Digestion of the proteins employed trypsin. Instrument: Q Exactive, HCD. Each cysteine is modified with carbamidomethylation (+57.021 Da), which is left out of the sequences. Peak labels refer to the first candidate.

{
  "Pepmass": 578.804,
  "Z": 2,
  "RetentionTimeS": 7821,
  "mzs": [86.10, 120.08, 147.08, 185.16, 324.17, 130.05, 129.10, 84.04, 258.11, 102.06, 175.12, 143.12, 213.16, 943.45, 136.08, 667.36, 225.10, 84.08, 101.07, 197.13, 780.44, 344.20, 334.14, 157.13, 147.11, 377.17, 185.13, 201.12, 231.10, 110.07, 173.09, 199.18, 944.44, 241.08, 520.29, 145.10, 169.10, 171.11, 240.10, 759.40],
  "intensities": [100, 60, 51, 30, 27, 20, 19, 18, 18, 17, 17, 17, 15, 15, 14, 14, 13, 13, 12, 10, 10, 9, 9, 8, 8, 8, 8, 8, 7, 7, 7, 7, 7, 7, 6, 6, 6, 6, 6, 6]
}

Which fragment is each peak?
84.04 is E-H2O immonium, 86.10 is L/I immonium, 101.07 is Q immonium, 102.06 is E immonium, 110.07 is H immonium, 120.08 is F immonium, 130.05 is y1-NH3, 147.08 is y1, 197.13 is int VP, 225.10 is b2, 231.10 is int TE, 258.11 is y2-H2O, 324.17 is b3, 344.20 is int PVF, 377.17 is y3, 520.29 is b5, 667.36 is b6, 780.44 is b7

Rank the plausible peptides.
SHVPVFITEQ (prob. 99%)

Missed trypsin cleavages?
Missed cleavages: none.

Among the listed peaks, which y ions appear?
y1 and y3.

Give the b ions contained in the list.
b2, b3, b5, b6 and b7.